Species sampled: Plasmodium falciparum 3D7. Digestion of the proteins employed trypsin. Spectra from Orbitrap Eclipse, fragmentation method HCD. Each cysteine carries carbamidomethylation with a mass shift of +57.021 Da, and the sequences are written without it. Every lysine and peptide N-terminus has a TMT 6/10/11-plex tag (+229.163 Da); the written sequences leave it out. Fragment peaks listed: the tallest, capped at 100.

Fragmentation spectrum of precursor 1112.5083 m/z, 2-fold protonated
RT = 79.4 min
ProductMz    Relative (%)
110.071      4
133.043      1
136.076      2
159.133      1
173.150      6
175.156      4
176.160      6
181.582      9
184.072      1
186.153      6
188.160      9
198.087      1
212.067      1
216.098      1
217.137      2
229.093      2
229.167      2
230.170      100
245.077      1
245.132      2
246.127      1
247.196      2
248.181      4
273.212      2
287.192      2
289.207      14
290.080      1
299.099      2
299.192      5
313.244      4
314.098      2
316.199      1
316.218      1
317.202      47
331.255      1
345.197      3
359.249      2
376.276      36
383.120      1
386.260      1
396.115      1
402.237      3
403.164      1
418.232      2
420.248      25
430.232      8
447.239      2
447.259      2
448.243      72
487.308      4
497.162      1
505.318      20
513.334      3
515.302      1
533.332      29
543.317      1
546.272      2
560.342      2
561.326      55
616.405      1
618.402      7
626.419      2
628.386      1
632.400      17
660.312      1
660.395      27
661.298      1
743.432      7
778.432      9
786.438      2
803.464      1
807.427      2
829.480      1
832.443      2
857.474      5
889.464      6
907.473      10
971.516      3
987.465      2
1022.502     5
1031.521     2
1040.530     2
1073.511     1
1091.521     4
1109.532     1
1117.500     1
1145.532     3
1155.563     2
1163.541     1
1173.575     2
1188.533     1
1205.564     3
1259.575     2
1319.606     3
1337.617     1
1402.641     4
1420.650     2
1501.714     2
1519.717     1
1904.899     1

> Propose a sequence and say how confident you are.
{"SMIVM[+15.9949]NNS[+79.9663]DECIEK": "99%"}

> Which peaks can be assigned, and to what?
376.28 [y1], 505.32 [y2], 618.40 [y3], 778.43 [y4], 907.47 [y5], 1022.50 [y6], 317.20 [b1], 448.24 [b2], 561.33 [b3], 660.40 [b4], 807.43 [b5], 359.25 [y1-NH3], 487.31 [y2-H2O], 889.46 [y5-H2O], 1091.52 [y7-H3PO4], 1205.56 [y8-H3PO4], 1319.61 [y9-H3PO4], 660.31 [y9-H3PO4++], 430.23 [b2-H2O], 543.32 [b3-H2O], 743.43 [b5-CH4SO], 857.47 [b6-CH4SO], 971.52 [b7-CH4SO], 289.21 [a1], 420.25 [a2], 533.33 [a3], 632.40 [a4], 217.14 [int MI-CO], 229.09 [int NN], 245.08 [int DE], 245.13 [int MI], 290.08 [int EC], 403.16 [int ECI], 133.04 [Imm-C(cam)], 230.17 [whole tag]

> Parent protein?
Protein DOP1 homolog PFC0245c (PFC0245c, O97239), residues 2811 to 2824.

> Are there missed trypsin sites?
No site was missed.

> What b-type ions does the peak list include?
b1, b2, b3, b4 and b5.

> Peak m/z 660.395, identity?
The peak at m/z 660.395 belongs to b4, i.e. the first 4 residues (SMIV), charge 1+.